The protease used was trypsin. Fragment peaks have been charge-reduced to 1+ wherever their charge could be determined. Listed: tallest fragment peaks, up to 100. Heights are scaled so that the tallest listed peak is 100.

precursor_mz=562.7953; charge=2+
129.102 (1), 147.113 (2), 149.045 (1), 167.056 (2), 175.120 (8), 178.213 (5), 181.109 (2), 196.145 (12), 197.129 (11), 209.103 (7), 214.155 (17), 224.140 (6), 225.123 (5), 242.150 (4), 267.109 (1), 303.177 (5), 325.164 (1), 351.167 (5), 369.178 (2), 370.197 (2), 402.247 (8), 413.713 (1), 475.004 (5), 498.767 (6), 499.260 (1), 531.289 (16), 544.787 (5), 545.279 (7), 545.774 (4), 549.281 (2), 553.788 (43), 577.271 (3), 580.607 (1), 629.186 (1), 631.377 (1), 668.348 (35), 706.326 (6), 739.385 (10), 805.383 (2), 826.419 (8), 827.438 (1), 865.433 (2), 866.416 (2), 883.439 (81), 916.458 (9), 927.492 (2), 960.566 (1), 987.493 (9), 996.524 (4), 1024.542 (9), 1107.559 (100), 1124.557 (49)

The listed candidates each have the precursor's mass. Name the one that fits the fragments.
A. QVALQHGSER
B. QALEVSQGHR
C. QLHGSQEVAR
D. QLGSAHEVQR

D. b and y ions that find a matching peak: 5 for A, 3 for B, 5 for C and 13 for D.

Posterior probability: 99%
Annotation: 175.120 is y(1) | 303.177 is y(2) | 402.247 is y(3) | 531.289 is y(4) | 668.348 is y(5) | 739.385 is y(6) | 370.197 is y(6)^2 | 826.419 is y(7) | 413.713 is y(7)^2 | 883.439 is y(8) | 996.524 is y(9) | 498.767 is y(9)^2 | 242.150 is b(2) | 865.433 is y(8)-H2O | 866.416 is y(8)-NH3 | 224.140 is b(2)-H2O | 225.123 is b(2)-NH3 | 369.178 is b(4)-NH3 | 577.271 is b(6)-NH3 | 805.383 is b(8)-NH3 | 214.155 is a(2) | 553.788 is prec-H2O^2 | 181.109 is internal-AH-CO | 209.103 is internal-AH | 267.109 is internal-HE